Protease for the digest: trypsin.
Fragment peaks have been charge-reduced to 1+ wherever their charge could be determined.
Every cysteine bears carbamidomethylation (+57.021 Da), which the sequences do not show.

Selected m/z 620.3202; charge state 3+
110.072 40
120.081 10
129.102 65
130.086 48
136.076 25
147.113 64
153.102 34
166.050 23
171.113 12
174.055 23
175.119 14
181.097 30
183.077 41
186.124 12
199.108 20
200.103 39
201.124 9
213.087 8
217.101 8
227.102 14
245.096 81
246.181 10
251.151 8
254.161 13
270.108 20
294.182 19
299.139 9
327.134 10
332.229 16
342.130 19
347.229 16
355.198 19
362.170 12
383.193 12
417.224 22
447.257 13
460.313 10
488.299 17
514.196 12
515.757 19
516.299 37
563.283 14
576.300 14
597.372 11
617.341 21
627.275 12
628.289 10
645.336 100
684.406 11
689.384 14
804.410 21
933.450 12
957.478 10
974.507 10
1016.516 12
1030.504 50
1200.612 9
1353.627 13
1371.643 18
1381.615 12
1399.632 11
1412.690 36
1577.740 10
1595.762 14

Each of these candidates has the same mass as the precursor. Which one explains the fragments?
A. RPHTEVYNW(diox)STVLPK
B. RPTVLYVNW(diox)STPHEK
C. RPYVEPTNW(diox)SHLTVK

RPYVEPTNW(diox)SHLTVK, choice C.

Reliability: probable, 90%
Peak assignments: 110.072 immonium H; 129.102 y1-H2O; 130.086 y1-NH3; 136.076 immonium Y; 147.113 y1; 246.181 y2; 254.161 b2; 347.229 y3; 417.224 b3; 460.313 y4; 488.299 a4; 516.299 b4; 597.372 y5; 617.341 a5; 645.336 b5; 684.406 y6; 957.478 b8; 1016.516 y8; 1371.643 a11; 1399.632 b11; 1595.762 b13-H2O